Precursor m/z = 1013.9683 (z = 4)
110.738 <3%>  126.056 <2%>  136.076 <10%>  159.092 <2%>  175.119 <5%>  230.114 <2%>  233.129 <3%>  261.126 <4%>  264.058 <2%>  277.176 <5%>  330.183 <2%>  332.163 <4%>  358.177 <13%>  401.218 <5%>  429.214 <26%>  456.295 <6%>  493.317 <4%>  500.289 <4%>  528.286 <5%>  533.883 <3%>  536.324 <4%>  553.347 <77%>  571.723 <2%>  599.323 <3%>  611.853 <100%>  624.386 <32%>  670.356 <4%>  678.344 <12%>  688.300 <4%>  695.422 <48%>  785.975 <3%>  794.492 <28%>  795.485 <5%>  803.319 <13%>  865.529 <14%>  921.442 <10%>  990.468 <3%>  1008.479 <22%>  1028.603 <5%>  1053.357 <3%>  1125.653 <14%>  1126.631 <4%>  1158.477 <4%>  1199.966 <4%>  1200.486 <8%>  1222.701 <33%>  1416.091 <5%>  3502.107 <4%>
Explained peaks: 175.119 y1; 456.295 y4; 553.347 y5; 277.176 y5++; 624.386 y6; 695.422 y7; 794.492 y8; 865.529 y9; 1028.603 y10; 1125.653 y11; 1222.701 y12; 611.853 y12++; 688.300 b5; 803.319 b6; 1158.477 b9; 1416.091 b27++; 536.324 y5-NH3; 1199.966 b23-H2O++; 230.114 internal AGT; 233.129 internal PY-CO; 261.126 internal PY; 332.163 internal PYA; 358.177 internal PPY; 429.214 internal APPY; 528.286 internal PPYAV; 599.323 internal PPYAVA; 136.076 immonium Y; 159.092 immonium W
Putative peptide: DKEEWDPEEGEGGYHGDEGAAGTITQ(+0.98)APPYAVAAPPLAR
Probability correct: 90%
Mods: deamidation on Q26 | Formula: C177H258N46O64 | Calculated mass: 4051.8348 Da | Error: +2.3 ppm | Intensity explained: 82% | Backbone bonds with an ion: 13 of 38 | Protein match: Cdc42 effector protein 4 (CDC42EP4, Q9H3Q1) | Taxon: Homo sapiens

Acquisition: The sample was prepared from Homo sapiens. Acquired with HCD fragmentation.